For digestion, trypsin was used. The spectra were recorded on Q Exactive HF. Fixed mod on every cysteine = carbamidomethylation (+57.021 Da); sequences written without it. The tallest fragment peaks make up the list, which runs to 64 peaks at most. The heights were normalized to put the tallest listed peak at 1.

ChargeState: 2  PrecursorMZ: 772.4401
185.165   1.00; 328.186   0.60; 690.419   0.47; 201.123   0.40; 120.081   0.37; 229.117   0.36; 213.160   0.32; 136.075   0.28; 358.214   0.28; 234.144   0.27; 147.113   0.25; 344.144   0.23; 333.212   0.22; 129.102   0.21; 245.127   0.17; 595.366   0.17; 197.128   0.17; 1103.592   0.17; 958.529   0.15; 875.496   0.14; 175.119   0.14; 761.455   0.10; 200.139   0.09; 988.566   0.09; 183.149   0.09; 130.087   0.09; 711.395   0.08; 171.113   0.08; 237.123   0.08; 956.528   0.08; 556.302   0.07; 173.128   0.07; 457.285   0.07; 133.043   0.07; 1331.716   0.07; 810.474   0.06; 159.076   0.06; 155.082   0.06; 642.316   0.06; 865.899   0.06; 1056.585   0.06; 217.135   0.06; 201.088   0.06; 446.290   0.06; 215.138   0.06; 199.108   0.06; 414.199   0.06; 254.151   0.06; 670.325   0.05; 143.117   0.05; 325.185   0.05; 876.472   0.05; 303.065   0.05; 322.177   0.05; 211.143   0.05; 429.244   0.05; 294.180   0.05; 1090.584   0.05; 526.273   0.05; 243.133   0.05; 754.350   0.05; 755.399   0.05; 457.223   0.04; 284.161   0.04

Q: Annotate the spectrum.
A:
y1 +K 147.11
y2 +S 234.14
y3 +V 333.21
y6 +PFI 690.42
y7 +A 761.46
y8 +N 875.50
y12 1331.72
b2 +VI 213.16
b3 +D 328.19
b5 +ID 556.30
y1-H2O 129.10
y1-NH3 130.09
y8-H2O^2+ 429.24
a2 185.17
internal-ID-CO 201.12
internal-PF-CO 217.14
internal-ID 229.12
internal-PF 245.13
internal-DID 344.14
internal-PFI 358.21
internal-DLNA 414.20
internal-IDID 457.22
internal-PFIV 457.29
Imm-F 120.08

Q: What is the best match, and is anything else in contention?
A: VIDIDLNAPFIVSK
How sure: 99%
Not ruled out: none found

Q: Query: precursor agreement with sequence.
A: theoretical_mz=772.4401; error=-0.1 ppm.

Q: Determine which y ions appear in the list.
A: y1, y2, y3, y6, y7, y8 and y12.

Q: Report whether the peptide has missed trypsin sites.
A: No missed sites.

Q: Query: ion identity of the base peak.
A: The ion a2 accounts for m/z 185.165: the first 2 residues (VI), charge 1+, minus CO.